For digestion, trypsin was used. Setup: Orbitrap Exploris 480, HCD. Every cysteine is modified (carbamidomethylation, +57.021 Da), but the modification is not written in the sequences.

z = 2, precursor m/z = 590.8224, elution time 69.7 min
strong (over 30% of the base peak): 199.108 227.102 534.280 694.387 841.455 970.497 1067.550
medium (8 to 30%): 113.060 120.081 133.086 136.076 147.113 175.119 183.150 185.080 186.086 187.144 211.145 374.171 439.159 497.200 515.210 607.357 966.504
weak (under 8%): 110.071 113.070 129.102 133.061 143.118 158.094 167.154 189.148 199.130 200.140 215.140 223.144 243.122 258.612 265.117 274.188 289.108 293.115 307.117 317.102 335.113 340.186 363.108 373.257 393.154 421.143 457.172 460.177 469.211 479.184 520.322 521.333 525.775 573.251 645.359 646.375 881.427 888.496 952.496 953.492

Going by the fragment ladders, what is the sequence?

From precursor m/z 590.8224 and charge 2+, the neutral mass comes to 1179.630 Da.

y fragments, read from the C-terminus, starting with one water and one proton (19.018):
y1 175.119: +156.101 = R
y2 274.188: +99.069 = V
y3 373.257: +99.069 = V
y4 520.322: +147.065 = F
y5 607.357: +87.035 = S
y6 694.387: +87.030 = S
y7 841.455: +147.068 = F
y8 970.497: +129.042 = E
y9 1067.550: +97.053 = P
Subtracting the last y ion from MH+: 113.09 = L/I

From the N-terminus, the b series, with one proton (1.007) as its origin:
b2 211.145: +210.138 = a gap that could be L/I + P
b3 340.186: +129.041 = E

IPEFSSFVVR is the matched peptide, and its calculated mass is 1179.629 Da. These steps cannot tell L from I.

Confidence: 0.99
Peak labels: y7 = 841.455 | y8 = 970.497 | PE internal = 227.102 | PE-CO internal = 199.108 | y6 = 694.387 | y9²⁺ = 534.280 | y9 = 1067.550 | y5 = 607.357 | y1 = 175.119 | imm(F) = 120.081 | PEF internal = 374.171 | a2 = 183.150 | b2 = 211.145 | y8-H2O 13C = 953.492 | y8-H2O = 952.496 | y4 = 520.322 | b3 = 340.186 | y2 = 274.188 | y3 = 373.257 | FSSF internal = 469.211 | y1-NH3 = 158.094